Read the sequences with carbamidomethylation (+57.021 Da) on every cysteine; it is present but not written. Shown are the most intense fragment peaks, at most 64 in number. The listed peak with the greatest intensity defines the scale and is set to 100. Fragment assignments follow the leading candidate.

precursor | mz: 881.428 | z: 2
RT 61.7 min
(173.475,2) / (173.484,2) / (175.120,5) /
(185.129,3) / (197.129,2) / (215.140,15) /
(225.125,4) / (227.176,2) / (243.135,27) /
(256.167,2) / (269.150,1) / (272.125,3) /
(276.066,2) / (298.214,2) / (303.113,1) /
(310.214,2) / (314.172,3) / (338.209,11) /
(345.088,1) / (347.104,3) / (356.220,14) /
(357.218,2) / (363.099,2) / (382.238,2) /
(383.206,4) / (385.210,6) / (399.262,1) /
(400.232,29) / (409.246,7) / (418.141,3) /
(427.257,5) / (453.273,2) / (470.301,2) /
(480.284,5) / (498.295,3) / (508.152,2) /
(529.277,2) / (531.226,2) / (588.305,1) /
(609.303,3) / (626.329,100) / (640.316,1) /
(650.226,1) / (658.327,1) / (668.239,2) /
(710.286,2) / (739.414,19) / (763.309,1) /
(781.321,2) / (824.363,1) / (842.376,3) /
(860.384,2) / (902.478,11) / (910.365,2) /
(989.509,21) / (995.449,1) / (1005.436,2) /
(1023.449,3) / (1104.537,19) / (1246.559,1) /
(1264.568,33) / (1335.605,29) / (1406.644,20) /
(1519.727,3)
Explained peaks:
| m/z | ion |
|---|---|
| 175.120 | y1 |
| 400.232 | y3 |
| 529.277 | y4 |
| 626.329 | y5 |
| 739.414 | y6 |
| 902.478 | y7 |
| 989.509 | y8 |
| 1104.537 | y9 |
| 1264.568 | y10 |
| 1335.605 | y11 |
| 1406.644 | y12 |
| 1519.727 | y13 |
| 243.135 | b2 |
| 356.220 | b3 |
| 427.257 | b4 |
| 498.295 | b5 |
| 658.327 | b6 |
| 860.384 | b8 |
| 1023.449 | b9 |
| 383.206 | y3-17 |
| 609.303 | y5-17 |
| 1246.559 | y10-18 |
| 225.125 | b2-18 |
| 338.209 | b3-18 |
| 409.246 | b4-18 |
| 480.284 | b5-18 |
| 640.316 | b6-18 |
| 842.376 | b8-18 |
| 1005.436 | b9-18 |
| 215.140 | a2 |
| 399.262 | a4 |
| 470.301 | a5 |
| 995.449 | a9 |
| 185.129 | internal LA |
| 227.176 | internal LL |
| 256.167 | internal LAA |
| 276.066 | internal CD |
| 298.214 | internal LLA |
| 303.113 | internal AAC |
| 345.088 | internal CDS-18 |
| 347.104 | internal ACD |
| 363.099 | internal CDS |
| 418.141 | internal AACD |
Sequence: ELLAACDSYIPEPQR
Confidence in the match: 0.99
Calculated monoisotopic mass: 1760.8403 Da
Matched intensity: 91%
Bonds covered: 12 of 14
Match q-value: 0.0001
Protein match: Elongation factor Tu (tuf, Q727D5)
Location: 194-208
Observed mass: 1760.841 Da
Residues the ladder does not order: E1-L2, P13-Q14

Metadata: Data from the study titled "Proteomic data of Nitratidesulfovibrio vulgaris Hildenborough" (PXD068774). Species of origin: Nitratidesulfovibrio vulgaris str. Hildenborough. The study examines how the sulfonamide antibiotic sulfamethoxazole (SMX) affects the physiology and proteome of the sulfate-reducing bacterium Nitratidesulfovibrio vulgaris Hildenborough, which transforms SMX anaerobically. Triplicate cultures grown on hydrogen plus acetate with sulfate, with or without 100 µM SMX, and SMX cultures grown with lactate and sulfate were harvested in stationary phase for label-free shotgun proteomics. Recorded for this sample: strain: Hildenborough DSM 644; material: whole cell pellet; treatment: no sulfamethoxazole; dose: 0 µM; medium: hydrogen, acetate, sulfate; time: day 31, late stationary phase; extract: tryptic digest of crude extract. The digesting enzyme was trypsin. These are HCD spectra acquired on Orbitrap Fusion.